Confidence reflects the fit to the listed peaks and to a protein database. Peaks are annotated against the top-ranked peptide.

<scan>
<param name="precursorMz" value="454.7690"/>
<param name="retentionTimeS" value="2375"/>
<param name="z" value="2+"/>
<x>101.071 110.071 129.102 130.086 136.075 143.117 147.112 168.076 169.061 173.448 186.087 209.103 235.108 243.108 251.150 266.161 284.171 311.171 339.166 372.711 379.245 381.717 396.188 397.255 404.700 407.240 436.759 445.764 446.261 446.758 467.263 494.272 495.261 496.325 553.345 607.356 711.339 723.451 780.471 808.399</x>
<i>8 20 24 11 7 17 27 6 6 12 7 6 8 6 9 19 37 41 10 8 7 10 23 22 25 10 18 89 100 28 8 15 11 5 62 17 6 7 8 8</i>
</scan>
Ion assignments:
101.071 a1
110.071 imm. H
129.102 y1-H2O
130.086 y1-NH3
147.112 y1
168.076 b2-H2O
169.061 b2-NH3
186.087 b2
243.108 b3
251.150 int(IH)
266.161 y2-H2O
284.171 y2
339.166 b4-NH3
372.711 b8-H2O^2
379.245 y3-H2O
381.717 b8^2
396.188 b5-NH3
397.255 y3
407.240 int(GVIH)
445.764 precursor-H2O^2
446.261 precursor-H2O^2 M+1
494.272 b6-H2O
495.261 b6-NH3
496.325 y4
553.345 y5
607.356 b7-H2O
723.451 y7
780.471 y8
Peptide candidates:
1. QGGIGVIHK - 99%
Mods: none; Formula: C40H69N13O11; Theoretical neutral mass: 907.5240 Da; Precursor mass error: -0.6 ppm; Intensity explained: 76%; Backbone bonds with an ion: 8 of 8; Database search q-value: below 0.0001; Precursor neutral mass: 907.523 Da; Order taken from the database: none

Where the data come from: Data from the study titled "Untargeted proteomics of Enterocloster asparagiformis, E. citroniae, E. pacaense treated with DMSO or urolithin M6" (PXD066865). Experimental condition: material: cell lysate; treatment: vehicle (DMSO); time: 4 h. The enzyme used for digestion was trypsin. Mass spectrometer used: Orbitrap Fusion.